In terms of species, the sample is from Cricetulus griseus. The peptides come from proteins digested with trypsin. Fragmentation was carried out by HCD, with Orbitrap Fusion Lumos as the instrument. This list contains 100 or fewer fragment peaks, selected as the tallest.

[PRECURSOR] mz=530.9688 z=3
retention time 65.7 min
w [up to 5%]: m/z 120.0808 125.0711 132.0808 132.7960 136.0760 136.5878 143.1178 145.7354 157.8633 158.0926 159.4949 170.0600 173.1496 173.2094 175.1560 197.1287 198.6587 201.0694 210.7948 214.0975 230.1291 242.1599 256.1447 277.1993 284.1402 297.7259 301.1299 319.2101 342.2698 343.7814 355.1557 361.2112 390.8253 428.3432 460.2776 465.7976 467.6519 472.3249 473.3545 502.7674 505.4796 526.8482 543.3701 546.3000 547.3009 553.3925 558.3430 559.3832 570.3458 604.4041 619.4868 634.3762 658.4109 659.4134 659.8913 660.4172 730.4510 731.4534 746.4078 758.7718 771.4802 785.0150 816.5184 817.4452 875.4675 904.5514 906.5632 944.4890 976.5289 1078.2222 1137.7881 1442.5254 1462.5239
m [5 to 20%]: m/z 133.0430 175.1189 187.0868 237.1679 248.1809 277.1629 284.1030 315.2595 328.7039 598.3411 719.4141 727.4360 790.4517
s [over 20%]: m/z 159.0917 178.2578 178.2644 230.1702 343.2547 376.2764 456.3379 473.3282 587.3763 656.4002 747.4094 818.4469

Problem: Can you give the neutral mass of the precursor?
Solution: The neutral mass is 1589.885 Da, from (m/z − 1.00728) × 3.

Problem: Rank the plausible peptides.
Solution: [TMT6plex]-IIMC[Carbamidomethyl]AWNPK[TMT6plex]
Match probability: 0.99

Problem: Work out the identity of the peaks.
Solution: 473.3282 y2 | 159.0917 imm(W) | 456.3379 b2 | 747.4094 b4 | 230.1702 tag ion | 376.2764 y1 | 587.3763 b3 | 818.4469 b5 | 343.2547 b1 | 237.1679 y2^2 | 719.4141 a4 | 315.2595 a1 | 790.4517 a5 | 133.0430 imm(C(cam)) | 502.7674 y6^2 | 428.3432 a2 | 559.3832 a3 | 301.1299 WN internal | 570.3458 y3-NH3